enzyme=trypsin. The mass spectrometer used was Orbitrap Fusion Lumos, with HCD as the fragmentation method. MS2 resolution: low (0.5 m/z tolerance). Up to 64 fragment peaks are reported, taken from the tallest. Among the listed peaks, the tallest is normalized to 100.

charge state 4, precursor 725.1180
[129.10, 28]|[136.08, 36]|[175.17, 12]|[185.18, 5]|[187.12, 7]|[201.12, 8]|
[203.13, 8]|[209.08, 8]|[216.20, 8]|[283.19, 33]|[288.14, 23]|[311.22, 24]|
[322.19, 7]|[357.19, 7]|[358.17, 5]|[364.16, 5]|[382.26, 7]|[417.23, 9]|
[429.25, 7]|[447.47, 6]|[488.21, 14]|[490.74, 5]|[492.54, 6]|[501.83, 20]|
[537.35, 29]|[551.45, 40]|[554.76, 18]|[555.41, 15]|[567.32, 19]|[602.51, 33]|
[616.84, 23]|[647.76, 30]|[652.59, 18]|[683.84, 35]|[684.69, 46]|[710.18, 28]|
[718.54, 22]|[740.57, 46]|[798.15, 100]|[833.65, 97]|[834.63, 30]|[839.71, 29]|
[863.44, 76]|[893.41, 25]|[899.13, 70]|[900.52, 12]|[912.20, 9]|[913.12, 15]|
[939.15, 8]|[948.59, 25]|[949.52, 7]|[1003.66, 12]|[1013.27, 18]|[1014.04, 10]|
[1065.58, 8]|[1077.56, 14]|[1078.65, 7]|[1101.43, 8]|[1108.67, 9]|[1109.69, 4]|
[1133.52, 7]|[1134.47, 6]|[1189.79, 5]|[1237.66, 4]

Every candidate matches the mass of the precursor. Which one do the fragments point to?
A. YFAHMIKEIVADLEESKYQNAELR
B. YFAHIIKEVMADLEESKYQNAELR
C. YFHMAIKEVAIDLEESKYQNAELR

Answer: B
How many b and y ions does each candidate match? 28 for A, 33 for B and 22 for C.

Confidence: 0.99
Matched peaks: 798.15 y13^2; 833.65 y14^2; 863.44 y22^3; 899.13 y15^2; 740.57 y12^2; 551.45 b9^2; 136.08 imm(Y); 683.84 y11^2; 602.51 y5; 283.19 a2; 839.71 y21^3; 710.18 b12^2; 948.59 y16^2; 893.41 y7; 311.22 b2; 288.14 y2; 616.84 b10^2; 718.54 y18^3; 501.83 b8^2; 554.76 y9^2 or b14^3; 652.59 b11^2; 1013.27 y17^2; 488.21 y4; 175.17 y1; 1108.67 y9; 417.23 y3; 912.20 y23^3; 209.08 y3^2; 1101.43 b9; 939.15 b16^2; 1133.52 y19^2; 382.26 b3; 447.47 y7^2; 364.16 b3-H2O; 1109.69 y9 M+1; 1237.66 y10